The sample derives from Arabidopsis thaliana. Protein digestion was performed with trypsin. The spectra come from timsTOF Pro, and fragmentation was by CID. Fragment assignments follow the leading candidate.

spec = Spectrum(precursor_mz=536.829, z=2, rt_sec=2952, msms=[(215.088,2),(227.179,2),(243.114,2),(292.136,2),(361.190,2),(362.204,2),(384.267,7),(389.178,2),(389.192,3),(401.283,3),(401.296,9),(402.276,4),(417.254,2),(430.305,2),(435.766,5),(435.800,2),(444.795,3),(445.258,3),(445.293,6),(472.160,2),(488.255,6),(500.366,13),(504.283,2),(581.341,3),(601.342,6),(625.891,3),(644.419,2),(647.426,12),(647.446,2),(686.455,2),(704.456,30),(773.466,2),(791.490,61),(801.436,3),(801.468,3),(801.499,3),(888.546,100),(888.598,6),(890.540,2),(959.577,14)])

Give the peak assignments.
| m/z | ion |
|---|---|
| 227.18 | internal-LL |
| 384.27 | y3-NH3 |
| 401.28 | y3 |
| 417.25 | internal-GFVL |
| 435.77 | y8-H2O²⁺ |
| 488.26 | internal-PSGFV |
| 500.37 | y4 |
| 601.34 | internal-PSGFVL |
| 647.43 | y5 |
| 704.46 | y6 |
| 773.47 | y7-H2O |
| 791.49 | y7 |
| 888.55 | y8 |
| 959.58 | y9 |

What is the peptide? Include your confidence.
LAPSGFVLLR 99%

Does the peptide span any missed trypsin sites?
None were missed.